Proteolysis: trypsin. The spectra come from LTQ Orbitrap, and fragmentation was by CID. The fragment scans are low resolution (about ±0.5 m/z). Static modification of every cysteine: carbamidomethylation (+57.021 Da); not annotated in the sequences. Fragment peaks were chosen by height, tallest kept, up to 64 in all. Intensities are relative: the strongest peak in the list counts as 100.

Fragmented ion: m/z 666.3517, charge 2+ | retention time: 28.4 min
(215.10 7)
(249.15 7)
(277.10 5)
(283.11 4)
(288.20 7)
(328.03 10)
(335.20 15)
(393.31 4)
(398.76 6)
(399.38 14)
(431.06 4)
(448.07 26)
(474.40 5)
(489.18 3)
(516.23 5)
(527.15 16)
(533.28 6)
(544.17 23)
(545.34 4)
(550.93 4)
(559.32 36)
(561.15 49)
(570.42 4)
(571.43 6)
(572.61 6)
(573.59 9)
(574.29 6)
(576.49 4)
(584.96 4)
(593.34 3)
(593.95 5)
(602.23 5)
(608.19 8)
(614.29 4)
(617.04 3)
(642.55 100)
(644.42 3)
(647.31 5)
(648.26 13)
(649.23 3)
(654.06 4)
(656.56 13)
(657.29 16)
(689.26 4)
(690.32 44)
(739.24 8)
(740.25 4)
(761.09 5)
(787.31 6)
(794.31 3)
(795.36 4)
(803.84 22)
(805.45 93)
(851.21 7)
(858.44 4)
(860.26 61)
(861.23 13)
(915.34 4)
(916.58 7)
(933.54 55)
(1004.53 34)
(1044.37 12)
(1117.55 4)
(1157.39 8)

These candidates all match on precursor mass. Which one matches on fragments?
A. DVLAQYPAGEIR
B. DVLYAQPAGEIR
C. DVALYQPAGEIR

The answer is DVLAQYPAGEIR, option A. For the b and y ions, the match counts are 19 for A, 15 for B and 15 for C.

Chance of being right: 99%
Peak identities: 215.10 = b2, 288.20 = y2, 328.03 = b3, 399.38 = b4 or y3-H2O, 474.40 = y4, 527.15 = b5, 559.32 = y10^2, 642.55 = y6, 657.29 = precursor-H2O^2, 690.32 = b6, 805.45 = y7, 858.44 = b8, 933.54 = y8, 1004.53 = y9, 1044.37 = b10, 1117.55 = y10